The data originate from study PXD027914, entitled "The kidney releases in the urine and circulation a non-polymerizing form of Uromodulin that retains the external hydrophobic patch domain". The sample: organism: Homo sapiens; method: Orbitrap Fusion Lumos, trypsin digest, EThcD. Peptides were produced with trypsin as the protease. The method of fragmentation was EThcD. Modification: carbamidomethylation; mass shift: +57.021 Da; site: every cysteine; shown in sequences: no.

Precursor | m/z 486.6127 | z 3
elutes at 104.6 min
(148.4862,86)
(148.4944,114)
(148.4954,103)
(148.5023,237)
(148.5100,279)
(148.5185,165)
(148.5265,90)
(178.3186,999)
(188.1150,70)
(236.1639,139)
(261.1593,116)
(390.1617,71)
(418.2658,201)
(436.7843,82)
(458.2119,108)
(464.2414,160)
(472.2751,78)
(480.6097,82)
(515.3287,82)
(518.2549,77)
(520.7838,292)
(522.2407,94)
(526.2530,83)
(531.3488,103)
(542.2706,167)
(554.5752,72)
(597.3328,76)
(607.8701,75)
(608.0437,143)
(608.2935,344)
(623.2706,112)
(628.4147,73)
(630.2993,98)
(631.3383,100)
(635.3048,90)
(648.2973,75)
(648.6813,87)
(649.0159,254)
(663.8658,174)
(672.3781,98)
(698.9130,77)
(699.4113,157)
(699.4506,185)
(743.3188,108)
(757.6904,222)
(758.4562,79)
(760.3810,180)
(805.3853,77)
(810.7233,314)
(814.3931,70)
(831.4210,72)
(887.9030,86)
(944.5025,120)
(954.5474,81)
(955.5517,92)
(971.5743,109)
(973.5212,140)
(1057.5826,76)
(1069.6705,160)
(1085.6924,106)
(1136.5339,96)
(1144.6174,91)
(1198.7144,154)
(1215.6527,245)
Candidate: DQEKLEALLSAKL, probability 99%
Modified residues: none; Formula: C64H112N16O22; Explained intensity: 34%; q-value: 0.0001; Order not fixed by the main ion series: D1-Q2
Assignments: {"520.7838": "b9^2+", "1215.6527": "c11", "418.2658": "y4", "699.4506": "z7", "760.3810": "c6", "663.8658": "b12^2+", "464.2414": "b8^2+", "1069.6705": "z10", "1198.7144": "z11", "944.5025": "c8", "1085.6924": "y10", "531.3488": "y5", "631.3383": "c5", "672.3781": "c12^2+", "1144.6174": "c10", "480.6097": "precursor-H2O^3+", "515.3287": "z5", "518.2549": "c4", "1057.5826": "c9", "607.8701": "y11^2+", "628.4147": "z6", "831.4210": "c7", "390.1617": "c3", "814.3931": "b7"}